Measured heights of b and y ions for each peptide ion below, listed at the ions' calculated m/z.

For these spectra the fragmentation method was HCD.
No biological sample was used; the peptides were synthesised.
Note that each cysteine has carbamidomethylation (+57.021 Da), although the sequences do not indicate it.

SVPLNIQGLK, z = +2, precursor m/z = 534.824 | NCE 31
mass=147.113, height=32.75 = y1
mass=187.108, height=20.83 = b2
mass=260.197, height=9.92 = y2
mass=317.218, height=6.94 = y3
mass=336.706, height=0.66 = y6 2+
mass=393.248, height=1.28 = y7 2+
mass=441.774, height=100.00 = y8 2+
mass=445.277, height=5.03 = y4
mass=558.361, height=7.46 = y5
mass=672.404, height=61.67 = y6
mass=785.488, height=32.90 = y7
mass=882.541, height=49.97 = y8

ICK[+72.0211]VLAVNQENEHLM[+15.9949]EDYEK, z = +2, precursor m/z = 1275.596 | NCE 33
mass=147.113, height=60.99 = y1
mass=439.219, height=100.00 = y3
mass=830.324, height=78.76 = y6
mass=943.408, height=84.52 = y7
mass=1080.467, height=79.15 = y8
mass=1694.696, height=89.40 = y13

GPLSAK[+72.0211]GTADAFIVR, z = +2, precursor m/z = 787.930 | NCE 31
mass=155.081, height=71.63 = b2
mass=175.119, height=15.48 = y1
mass=268.166, height=21.13 = b3
mass=274.187, height=9.64 = y2
mass=355.198, height=15.23 = b4
mass=387.271, height=3.95 = y3
mass=396.224, height=0.42 = y7 2+
mass=426.235, height=13.02 = b5
mass=446.748, height=0.38 = y8 2+
mass=521.264, height=0.30 = b11 2+
mass=534.340, height=1.16 = y4
mass=575.317, height=3.36 = y10 2+
mass=605.377, height=19.52 = y5
mass=626.351, height=11.62 = b6
mass=654.351, height=2.68 = y12 2+
mass=683.372, height=0.40 = b7
mass=720.404, height=9.31 = y6
mass=759.420, height=3.96 = y14 2+
mass=791.441, height=11.92 = y7
mass=892.489, height=19.08 = y8
mass=949.510, height=100.00 = y9
mass=1149.626, height=53.17 = y10
mass=1188.589, height=1.51 = b12
mass=1220.663, height=30.00 = y11
mass=1307.695, height=36.16 = y12
mass=1420.779, height=9.57 = y13

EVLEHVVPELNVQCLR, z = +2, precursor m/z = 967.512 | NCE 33
mass=175.119, height=48.14 = y1
mass=229.118, height=9.08 = b2
mass=288.203, height=7.68 = y2
mass=342.202, height=5.93 = b3
mass=608.304, height=28.59 = b5
mass=707.372, height=19.98 = b6
mass=732.393, height=10.02 = y12 2+
mass=806.441, height=11.16 = b7
mass=902.488, height=7.54 = y7
mass=903.493, height=43.75 = b8
mass=1128.583, height=100.00 = y9
mass=1145.620, height=19.74 = b10
mass=1227.651, height=54.15 = y10
mass=1326.720, height=21.34 = y11
mass=1592.821, height=6.48 = y13

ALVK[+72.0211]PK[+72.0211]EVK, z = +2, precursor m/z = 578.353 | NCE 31
mass=147.113, height=21.24 = y1
mass=185.128, height=48.90 = b2
mass=246.181, height=7.64 = y2
mass=284.197, height=8.10 = b3
mass=336.700, height=1.52 = y5 2+
mass=375.224, height=4.28 = y3
mass=436.758, height=10.39 = y6 2+
mass=484.313, height=2.97 = b4
mass=486.292, height=4.82 = y7 2+
mass=505.300, height=0.34 = b8 2+
mass=542.834, height=1.21 = y8 2+
mass=575.340, height=3.90 = y4
mass=581.366, height=0.27 = b5
mass=672.393, height=100.00 = y5
mass=872.509, height=49.32 = y6
mass=910.524, height=0.80 = b7
mass=971.577, height=28.76 = y7

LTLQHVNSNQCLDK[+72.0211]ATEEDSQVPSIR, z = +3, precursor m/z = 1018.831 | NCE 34
mass=175.119, height=38.92 = y1
mass=215.139, height=6.10 = b2
mass=472.288, height=100.00 = y4
mass=571.356, height=12.65 = y5
mass=692.409, height=10.61 = b6
mass=786.447, height=24.78 = y7
mass=901.474, height=8.07 = y8
mass=960.454, height=9.31 = y16 2+
mass=1030.516, height=20.70 = y9
mass=1135.585, height=11.04 = b10
mass=1159.559, height=15.23 = y10
mass=1260.607, height=32.59 = y11
mass=1331.644, height=23.82 = y12
mass=1364.136, height=9.47 = y23 2+
mass=1646.787, height=8.66 = y14

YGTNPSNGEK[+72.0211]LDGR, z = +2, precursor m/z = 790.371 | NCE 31
mass=175.119, height=32.25 = y1
mass=221.092, height=25.78 = b2
mass=232.140, height=41.36 = y2
mass=322.140, height=12.76 = b3
mass=347.167, height=20.90 = y3
mass=423.719, height=0.50 = y7 2+
mass=436.183, height=12.56 = b4
mass=460.251, height=11.87 = y4
mass=480.741, height=0.60 = y8 2+
mass=524.257, height=3.00 = y9 2+
mass=533.235, height=1.19 = b5
mass=572.783, height=50.63 = y10 2+
mass=620.267, height=1.94 = b6
mass=629.805, height=5.83 = y11 2+
mass=660.367, height=11.04 = y5
mass=708.839, height=0.54 = y13 2+
mass=734.310, height=1.86 = b7
mass=789.410, height=31.52 = y6
mass=846.432, height=32.81 = y7
mass=920.374, height=0.99 = b9
mass=960.474, height=20.21 = y8
mass=1047.506, height=18.51 = y9
mass=1120.491, height=0.60 = b10
mass=1144.559, height=100.00 = y10
mass=1258.602, height=8.59 = y11
mass=1348.602, height=0.11 = b12
mass=1359.650, height=1.03 = y12
mass=1416.671, height=1.19 = y13

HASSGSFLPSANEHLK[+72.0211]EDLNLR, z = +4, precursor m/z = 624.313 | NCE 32
mass=175.119, height=8.92 = y1
mass=209.103, height=13.53 = b2
mass=258.169, height=0.06 = y4 2+
mass=264.114, height=1.17 = b6 2+
mass=288.203, height=2.98 = y2
mass=296.135, height=3.46 = b3
mass=337.648, height=3.58 = b7 2+
mass=358.205, height=0.06 = y8 3+
mass=383.167, height=1.29 = b4
mass=394.190, height=1.94 = b8 2+
mass=402.246, height=3.03 = y3
mass=440.189, height=3.09 = b5
mass=442.717, height=0.33 = b9 2+
mass=480.261, height=2.22 = y7 2+
mass=515.330, height=16.42 = y4
mass=527.221, height=28.83 = b6
mass=536.803, height=3.07 = y8 2+
mass=569.960, height=35.84 = y14 3+
mass=579.285, height=0.74 = b16 3+
mass=605.333, height=6.53 = y9 2+
mass=630.357, height=7.03 = y5
mass=669.854, height=1.51 = y10 2+
mass=674.289, height=76.66 = b7
mass=726.876, height=7.25 = y11 2+
mass=759.400, height=20.17 = y6
mass=762.394, height=13.59 = y12 2+
mass=768.365, height=0.95 = b15 2+
mass=786.396, height=0.06 = y21 3+
mass=787.373, height=18.63 = b8
mass=805.910, height=29.47 = y13 2+
mass=854.437, height=100.00 = y14 2+
mass=868.424, height=0.09 = b16 2+
mass=910.979, height=2.48 = y15 2+
mass=959.516, height=20.20 = y7
mass=984.513, height=0.08 = y16 2+
mass=1072.600, height=13.05 = y8
mass=1209.659, height=8.96 = y9
mass=1338.701, height=1.84 = y10
mass=1422.640, height=0.06 = b14
mass=1452.744, height=1.18 = y11
mass=1523.781, height=0.26 = y12
mass=1610.813, height=0.20 = y13